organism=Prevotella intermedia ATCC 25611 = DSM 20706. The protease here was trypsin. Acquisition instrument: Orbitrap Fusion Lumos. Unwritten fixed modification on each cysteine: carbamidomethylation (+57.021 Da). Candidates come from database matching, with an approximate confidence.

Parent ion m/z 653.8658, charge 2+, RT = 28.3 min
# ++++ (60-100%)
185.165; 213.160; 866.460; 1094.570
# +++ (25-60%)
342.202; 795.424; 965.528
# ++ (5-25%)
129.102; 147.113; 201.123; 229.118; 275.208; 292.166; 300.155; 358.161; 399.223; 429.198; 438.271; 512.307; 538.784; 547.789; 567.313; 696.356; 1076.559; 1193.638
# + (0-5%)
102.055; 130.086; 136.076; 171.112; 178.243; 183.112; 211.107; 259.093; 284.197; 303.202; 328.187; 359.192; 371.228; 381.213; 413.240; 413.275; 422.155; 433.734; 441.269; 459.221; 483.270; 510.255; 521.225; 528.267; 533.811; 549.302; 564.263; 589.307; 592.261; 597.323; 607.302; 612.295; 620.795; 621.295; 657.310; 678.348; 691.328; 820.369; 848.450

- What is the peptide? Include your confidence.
  LVEVAVEEYKK, probability 99%

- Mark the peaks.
  102.055 Imm-E, 129.102 y1-H2O, 130.086 y1-NH3, 136.076 Imm-Y, 147.113 y1, 171.112 VA internal, 185.165 a2, 201.123 VE-CO internal, 211.107 VE-H2O internal, 213.160 b2, 229.118 VE internal, 259.093 EE internal, 275.208 y2, 292.166 YK internal, 300.155 EVA internal, 328.187 VEV internal, 342.202 b3, 358.161 VEE internal, 399.223 VEVA internal, 413.275 a4, 422.155 EEY internal, 429.198 AVEE internal, 433.734 y7^2+, 438.271 y3, 441.269 b4, 483.270 y8^2+, 512.307 b5, 521.225 VEEY internal, 538.784 y9-H2O^2+, 547.789 y9^2+, 549.302 y4-H2O, 567.313 y4, 597.323 y10^2+, 678.348 y5-H2O, 696.356 y5, 795.424 y6, 848.450 y7-H2O, 866.460 y7, 965.528 y8, 1076.559 y9-H2O, 1094.570 y9, 1193.638 y10